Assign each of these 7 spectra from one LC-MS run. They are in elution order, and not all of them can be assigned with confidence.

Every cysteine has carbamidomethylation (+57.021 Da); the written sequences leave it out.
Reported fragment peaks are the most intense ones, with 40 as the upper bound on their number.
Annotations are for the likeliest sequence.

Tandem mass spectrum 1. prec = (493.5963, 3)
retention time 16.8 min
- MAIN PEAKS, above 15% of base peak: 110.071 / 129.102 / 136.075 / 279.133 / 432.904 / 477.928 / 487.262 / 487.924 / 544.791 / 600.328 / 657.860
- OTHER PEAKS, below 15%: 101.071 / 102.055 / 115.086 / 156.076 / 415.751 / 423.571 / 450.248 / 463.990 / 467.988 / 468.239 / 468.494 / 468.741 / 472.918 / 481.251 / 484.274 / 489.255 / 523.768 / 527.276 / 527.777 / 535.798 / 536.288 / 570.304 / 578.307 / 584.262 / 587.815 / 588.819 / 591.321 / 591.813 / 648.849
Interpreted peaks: y2 +PY = 279.133, y11+++ = 450.248, b9++ = 536.288, b10++ +K = 600.328, b11++ +P = 648.849, b9-H2O++ = 527.276, b9-NH3++ = 527.777, b10-H2O++ = 591.321, b10-NH3++ = 591.813, a1 = 102.055, parent-H2O+++ = 487.262, immonium Y = 136.075
Candidate: EARTIERNTKPY isolated at M+1 (prob. 55%); alternatively something unlisted (prob. 45%)

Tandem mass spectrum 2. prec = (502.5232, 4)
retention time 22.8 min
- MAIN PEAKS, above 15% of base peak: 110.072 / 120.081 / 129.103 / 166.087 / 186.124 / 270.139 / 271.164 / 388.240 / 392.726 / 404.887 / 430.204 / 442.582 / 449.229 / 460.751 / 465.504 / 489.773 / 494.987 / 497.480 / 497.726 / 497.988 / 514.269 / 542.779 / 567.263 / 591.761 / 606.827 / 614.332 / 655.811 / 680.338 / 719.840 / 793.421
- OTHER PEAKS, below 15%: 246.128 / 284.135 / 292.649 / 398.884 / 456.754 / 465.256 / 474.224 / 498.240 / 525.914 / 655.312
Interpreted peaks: y1 +F = 166.087, y5 = 680.338, y6 +I = 793.421, y8++ +GK = 489.773, b4++ = 271.164, b6++ +KD = 392.726, b7++ +Q = 456.754, b8++ +D = 514.269, b9++ +G = 542.779, b10++ +K = 606.827, b10+++ = 404.887, b11+++ +I = 442.582, internal-GK = 186.124, immonium F = 120.081
Candidate: RRIDKDQDGKITRQEF isolated at M+2 (prob. 99%)
Formula: C84H141N29O28
Monoisotopic mass: 2004.0501 Da
Explained intensity: 45%
Cleavages seen: 8 of 15
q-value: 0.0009
Residues whose order the peaks leave open: R1-D4, K5-D6, T12-E15

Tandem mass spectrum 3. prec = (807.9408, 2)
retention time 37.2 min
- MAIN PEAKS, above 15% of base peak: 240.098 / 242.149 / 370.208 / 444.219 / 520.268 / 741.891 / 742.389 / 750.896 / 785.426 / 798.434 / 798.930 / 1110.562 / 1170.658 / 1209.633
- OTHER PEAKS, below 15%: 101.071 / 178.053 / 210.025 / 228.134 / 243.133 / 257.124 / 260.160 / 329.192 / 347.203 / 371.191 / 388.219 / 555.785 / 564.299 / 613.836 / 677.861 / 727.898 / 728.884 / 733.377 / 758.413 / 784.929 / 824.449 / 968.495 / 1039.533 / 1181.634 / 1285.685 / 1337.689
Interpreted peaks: y2 +QL = 260.160, y3 +Q = 388.219, y11 = 1170.658, y12 +D = 1285.685, b3 +TAR = 329.192, b4 +D = 444.219, b11++ = 564.299, b12++ +V = 613.836, b13++ +Q = 677.861, b14++ +Q = 741.891, y2-H2O = 242.149, y2-NH3 = 243.133, y3-H2O = 370.208, y3-NH3 = 371.191, b9-NH3 = 968.495, b10-NH3 = 1039.533, b10-NH3++ = 520.268, b11-NH3 = 1110.562, b11-NH3++ = 555.785, b12-NH3 = 1209.633, b13-NH3 = 1337.689, b14-NH3++ = 733.377, parent-H2O++ = 798.434, parent-NH3++ = 798.930, internal-VQ = 228.134, internal-QQ = 257.124, immonium Q = 101.071, b14++ isotope = 742.389
Candidate: TARDVTRGQAAVQQL isolated at M+1 (prob. 90%)
Formula: C66H116N24O23
Monoisotopic mass: 1612.8645 Da
Explained intensity: 60%
Cleavages seen: 6 of 14
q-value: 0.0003
Taxon: Homo sapiens
Residues whose order the peaks leave open: T1-R3, V5-A11

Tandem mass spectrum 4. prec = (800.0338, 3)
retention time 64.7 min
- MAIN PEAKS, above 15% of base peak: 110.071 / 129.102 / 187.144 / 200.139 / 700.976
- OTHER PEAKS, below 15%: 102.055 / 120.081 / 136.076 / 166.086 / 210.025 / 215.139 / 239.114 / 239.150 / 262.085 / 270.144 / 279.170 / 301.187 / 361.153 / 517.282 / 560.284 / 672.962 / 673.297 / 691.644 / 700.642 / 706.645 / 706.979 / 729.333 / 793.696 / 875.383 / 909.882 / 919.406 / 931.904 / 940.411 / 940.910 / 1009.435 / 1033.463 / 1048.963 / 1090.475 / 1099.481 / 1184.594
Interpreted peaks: y1 +F = 166.086, y2 +L = 279.170, b2 +AK = 200.139, b3 +T = 301.187, b5 +CV = 560.284, b10 = 1033.463, b17++ = 940.411, y19-NH3++ = 1090.475, b17-NH3++ = 931.904, parent-NH3+++ = 793.696, internal-TCV = 361.153, immonium E = 102.055, immonium H = 110.071, immonium F = 120.081, b17++ isotope = 940.910
Candidate: AKTCVADESAENCDKSLHTLF isolated at M+2 (prob. 55%); alternatively AKTCVADESAEN(deam)CDKSLHTLF isolated at M+1 (prob. 35%)
The extra dalton could be deamidation or an isotope peak.
Taxon: Homo sapiens

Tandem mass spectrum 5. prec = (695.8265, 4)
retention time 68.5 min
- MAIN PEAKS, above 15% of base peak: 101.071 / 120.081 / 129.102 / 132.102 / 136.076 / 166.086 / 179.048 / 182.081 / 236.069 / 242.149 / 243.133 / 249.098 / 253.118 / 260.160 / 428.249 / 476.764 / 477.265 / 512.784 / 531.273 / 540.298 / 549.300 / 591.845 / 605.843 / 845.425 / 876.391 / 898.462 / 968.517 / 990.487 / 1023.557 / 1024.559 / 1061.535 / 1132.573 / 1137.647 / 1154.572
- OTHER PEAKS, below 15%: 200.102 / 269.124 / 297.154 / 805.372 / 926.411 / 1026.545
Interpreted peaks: y1 +F = 166.086, y2 +S = 253.118, b2-NH3 = 249.098, b16-H2O++ = 876.391, b17-NH3++ = 926.411, a1 = 101.071, internal-PGN = 269.124, immonium F = 120.081, immonium Y = 136.076
Candidate: QHYQESDKGEELGPGNVQKEVSSSF isolated at M+1 (prob. 60%); alternatively something unlisted (prob. 40%)

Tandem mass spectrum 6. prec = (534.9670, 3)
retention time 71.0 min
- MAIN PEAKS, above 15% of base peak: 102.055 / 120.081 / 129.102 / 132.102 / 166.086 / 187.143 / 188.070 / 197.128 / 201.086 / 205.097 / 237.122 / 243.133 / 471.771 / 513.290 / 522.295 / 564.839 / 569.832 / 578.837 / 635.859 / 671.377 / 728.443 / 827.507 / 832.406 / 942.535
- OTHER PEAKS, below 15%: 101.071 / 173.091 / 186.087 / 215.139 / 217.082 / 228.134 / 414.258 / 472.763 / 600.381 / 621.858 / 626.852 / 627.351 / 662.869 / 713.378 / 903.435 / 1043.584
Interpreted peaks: y1 +L = 132.102, b5 = 600.381, b6 +Q = 728.443, b7 +V = 827.507, b7++ = 414.258, b8 +D = 942.535, b8++ = 471.771, b9 +T = 1043.584, b9++ = 522.295, b10++ +L = 578.837, b11++ +N = 635.859, b12++ +A = 671.377, y2-H2O = 243.133, b9-H2O++ = 513.290, b10-H2O++ = 569.832, b11-H2O++ = 626.852, b11-NH3++ = 627.351, b12-NH3++ = 662.869, internal-AE-CO = 173.091, internal-NA = 186.087, internal-TL-CO = 187.143, internal-TL-H2O = 197.128, internal-AE = 201.086, internal-TL = 215.139, internal-DT = 217.082, internal-QV = 228.134, immonium Q = 101.071, immonium E = 102.055
Candidate: RKTTLQVDTLNAEL isolated at M+1 (prob. 99%)
Formula: C68H120N20O24
Monoisotopic mass: 1600.8784 Da
Explained intensity: 74%
Cleavages seen: 9 of 13
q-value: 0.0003
Taxon: Homo sapiens
Residues whose order the peaks leave open: R1-L5

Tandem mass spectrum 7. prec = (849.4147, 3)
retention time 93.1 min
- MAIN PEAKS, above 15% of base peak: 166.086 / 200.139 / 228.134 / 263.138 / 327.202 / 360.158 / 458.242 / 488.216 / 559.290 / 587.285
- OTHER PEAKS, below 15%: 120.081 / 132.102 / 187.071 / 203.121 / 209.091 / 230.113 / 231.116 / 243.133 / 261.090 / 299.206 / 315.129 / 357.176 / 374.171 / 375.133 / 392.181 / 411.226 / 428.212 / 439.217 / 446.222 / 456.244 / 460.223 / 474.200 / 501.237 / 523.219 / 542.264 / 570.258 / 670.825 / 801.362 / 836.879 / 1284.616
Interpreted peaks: y1 +L = 132.102, y4 +QGE = 446.222, b2 +TQ = 230.113, b11 = 1284.616, b14++ +MEG = 801.362, b15++ +A = 836.879, y2-H2O = 243.133, y4-H2O = 428.212
Candidate: TQAQLEERQAEMEGAVQSIQGEL isolated at M+1 (prob. 90%)
Formula: C104H173N31O41S
Monoisotopic mass: 2544.2126 Da
Explained intensity: 6%
Cleavages seen: 6 of 22
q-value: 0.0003
Taxon: Homo sapiens
Residues whose order the peaks leave open: T1-Q2, A3-E11, M12-G14, V16-I19, Q20-E22

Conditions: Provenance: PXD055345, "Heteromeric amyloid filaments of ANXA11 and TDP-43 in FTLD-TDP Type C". The sample was obtained from Homo sapiens. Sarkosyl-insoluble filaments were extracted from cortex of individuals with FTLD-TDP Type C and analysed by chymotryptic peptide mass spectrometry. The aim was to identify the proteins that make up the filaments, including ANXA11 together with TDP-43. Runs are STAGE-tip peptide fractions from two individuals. Sample details: material: prefrontal cortex, sarkosyl-insoluble filament extract; clinical group: FTLD-TDP type C; extract: sarkosyl-insoluble, chymotrypsin digest; fraction: 2. The sample was digested using chymotrypsin. Precursors were fragmented using HCD; instrument: Q Exactive Plus.